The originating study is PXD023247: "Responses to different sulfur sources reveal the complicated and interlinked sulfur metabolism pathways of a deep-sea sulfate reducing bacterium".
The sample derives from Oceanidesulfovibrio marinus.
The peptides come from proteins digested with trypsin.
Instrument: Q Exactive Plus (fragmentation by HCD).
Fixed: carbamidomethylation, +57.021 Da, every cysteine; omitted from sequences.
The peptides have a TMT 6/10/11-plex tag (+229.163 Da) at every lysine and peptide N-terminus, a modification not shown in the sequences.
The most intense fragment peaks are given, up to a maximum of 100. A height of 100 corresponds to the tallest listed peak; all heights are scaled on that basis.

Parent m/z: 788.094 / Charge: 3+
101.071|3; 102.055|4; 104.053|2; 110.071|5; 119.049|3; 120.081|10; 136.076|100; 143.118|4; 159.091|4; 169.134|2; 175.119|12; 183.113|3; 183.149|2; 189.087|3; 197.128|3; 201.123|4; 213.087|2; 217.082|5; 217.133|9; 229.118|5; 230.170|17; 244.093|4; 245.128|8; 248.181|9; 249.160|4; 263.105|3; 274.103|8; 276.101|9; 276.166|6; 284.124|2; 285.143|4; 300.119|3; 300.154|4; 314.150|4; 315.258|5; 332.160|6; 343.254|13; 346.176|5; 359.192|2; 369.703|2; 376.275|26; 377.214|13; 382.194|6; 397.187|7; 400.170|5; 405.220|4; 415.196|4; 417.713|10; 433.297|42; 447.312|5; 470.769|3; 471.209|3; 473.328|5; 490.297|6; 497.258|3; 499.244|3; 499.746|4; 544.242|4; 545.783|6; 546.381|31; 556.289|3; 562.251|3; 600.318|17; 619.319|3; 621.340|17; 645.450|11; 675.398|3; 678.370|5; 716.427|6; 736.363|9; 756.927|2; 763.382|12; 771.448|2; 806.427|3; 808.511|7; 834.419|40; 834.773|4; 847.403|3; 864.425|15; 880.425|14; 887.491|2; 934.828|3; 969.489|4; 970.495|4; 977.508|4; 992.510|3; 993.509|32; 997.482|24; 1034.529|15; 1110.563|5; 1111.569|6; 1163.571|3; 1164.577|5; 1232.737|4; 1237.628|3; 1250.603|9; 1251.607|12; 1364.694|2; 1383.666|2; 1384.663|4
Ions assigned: {"y1 +K": 376.28, "y2 +G": 433.30, "y3 +I": 546.38, "y4 +V": 645.45, "y5 +Y": 808.51, "b3 +YLD": 621.34, "b4 +G": 678.37, "b6 +SD": 880.43, "b7 +L": 993.51, "b9 +PF": 1237.63, "PFS-H2O internal": 314.15, "PFS internal": 332.16, "PFSTE internal": 562.25, "imm(E)": 102.06, "imm(F)": 120.08, "imm(Y)": 136.08, "intact tag": 230.17}
Rank 1: YLDGSDLPFSTEYVIGK
Confidence in the match: 98%
Elemental formula: C104[13C]8H170N20[15N]2O33; Calculated mass: 2361.2510 Da; Explained intensity: 41%; Bond coverage: 10 of 16; Protein's organism: Oceanidesulfovibrio marinus; Measured neutral mass: 2361.260 Da; Residues whose order the peaks leave open: Y1-D3, S5-D6, P8-F9, S10-E12